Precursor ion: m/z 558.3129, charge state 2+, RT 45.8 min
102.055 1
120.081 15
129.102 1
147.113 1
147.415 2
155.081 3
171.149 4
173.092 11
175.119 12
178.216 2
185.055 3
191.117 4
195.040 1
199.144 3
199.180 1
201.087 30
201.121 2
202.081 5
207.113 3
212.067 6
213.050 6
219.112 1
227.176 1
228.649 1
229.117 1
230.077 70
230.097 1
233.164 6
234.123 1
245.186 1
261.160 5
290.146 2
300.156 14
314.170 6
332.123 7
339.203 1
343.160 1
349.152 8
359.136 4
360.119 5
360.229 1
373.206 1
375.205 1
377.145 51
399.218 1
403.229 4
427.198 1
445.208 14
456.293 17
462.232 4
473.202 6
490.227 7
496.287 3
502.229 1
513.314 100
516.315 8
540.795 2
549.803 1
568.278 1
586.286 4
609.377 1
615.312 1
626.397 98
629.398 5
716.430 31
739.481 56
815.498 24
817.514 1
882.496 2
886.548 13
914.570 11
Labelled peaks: Imm-F 120.081 | GP internal 155.081 | y1+ 175.119 | LL-CO internal 199.180 | a2+ 202.081 | b2-H2O+ 212.067 | b2-NH3+ 213.050 | LL internal 227.176 | b2+ 230.077 | FL-CO internal 233.164 | FL internal 261.160 | LGPA internal 339.203 | a3+ 349.152 | b3-H2O+ 359.136 | b3-NH3+ 360.119 | NFL internal 375.205 | b3+ 377.145 | y4+ 456.293 | a4+ 462.232 | b4-NH3+ 473.202 | b4+ 490.227 | y5-NH3+ 496.287 | y5+ 513.314 | precursor-NH3++ 549.803 | b5-NH3+ 586.286 | y6-NH3+ 609.377 | y6+ 626.397 | y7+ 739.481 | y8+ 886.548
Rank 1: DNFLLGPALR
Posterior probability: 0.99
Other candidates: none
Theoretical neutral mass: 1114.6135 Da
Matched intensity: 70%
Bond coverage: 6 of 9
Observed mass: 1114.611 Da
Order not fixed by the main ion series: D1-N2, P7-L9
Probably mixed in: AEVVSLLLDR [z=2] - b2+ 201.087 | y2+ 290.146 | b3+ 300.156 | b4+ 399.218 | y3+ 403.229 | y4+ 516.315 | y5+ 629.398 | y6+ 716.430 | y7+ 815.498 | y8+ 914.570

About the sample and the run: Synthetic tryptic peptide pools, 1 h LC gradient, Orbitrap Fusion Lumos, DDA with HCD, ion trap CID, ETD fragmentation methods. Sample conditions: run type: standard; material: synthetic tryptic peptide pool. Method used for fragmentation: HCD. The peptides are synthetic standards.